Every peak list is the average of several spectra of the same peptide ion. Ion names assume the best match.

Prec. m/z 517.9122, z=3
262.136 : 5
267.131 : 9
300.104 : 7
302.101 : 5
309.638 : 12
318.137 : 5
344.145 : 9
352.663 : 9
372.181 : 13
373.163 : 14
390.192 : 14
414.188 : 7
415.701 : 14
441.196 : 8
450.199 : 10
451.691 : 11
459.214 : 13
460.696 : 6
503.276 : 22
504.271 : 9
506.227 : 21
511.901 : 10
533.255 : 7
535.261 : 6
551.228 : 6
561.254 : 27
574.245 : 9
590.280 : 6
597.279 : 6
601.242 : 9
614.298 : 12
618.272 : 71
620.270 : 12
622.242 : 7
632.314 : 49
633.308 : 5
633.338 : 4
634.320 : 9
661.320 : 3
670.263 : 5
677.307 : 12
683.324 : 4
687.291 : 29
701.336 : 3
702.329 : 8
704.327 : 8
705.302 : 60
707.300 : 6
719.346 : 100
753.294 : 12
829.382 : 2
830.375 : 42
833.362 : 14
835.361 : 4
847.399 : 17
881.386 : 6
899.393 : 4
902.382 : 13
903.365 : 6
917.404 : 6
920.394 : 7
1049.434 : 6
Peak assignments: 719.346 -> y6, 618.272 -> b5, 705.302 -> b6, 632.314 -> y5, 830.375 -> y7-NH3, 687.291 -> b6-H2O, 561.254 -> b4, 503.276 -> y4, 847.399 -> y7, 390.192 -> y3, 833.362 -> b7, 373.163 -> y3-NH3, 902.382 -> b8-H2O, 459.214 -> y8-NH3 2+, 372.181 -> y3-H2O, 309.638 -> b5 2+, 677.307 -> a6, 614.298 -> y5-H2O, 451.691 -> b8-H2O 2+, 511.901 -> precursor-H2O 3+, 601.242 -> b5-NH3, 344.145 -> b6-H2O 2+, 504.271 -> y4 isotope, 702.329 -> y6-NH3, 414.188 -> b3, 533.255 -> a4, 920.394 -> b8, 300.104 -> b2-NH3, 917.404 -> y8-NH3, 590.280 -> a5, 903.365 -> b8-NH3, 460.696 -> b8 2+, 1049.434 -> b9, 262.136 -> y2, 633.308 -> y5 isotope, 701.336 -> y6-H2O, 829.382 -> y7-H2O
Peptide: C[+57.0215]RPFGSQSELQDK
P(correct): 0.99
Modified residues: carbamidomethylation on C1
Calculated mass: 1550.7147 Da
Explained intensity: 78%

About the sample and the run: The sample was sourced from Zea mays. Fragmentation: CID.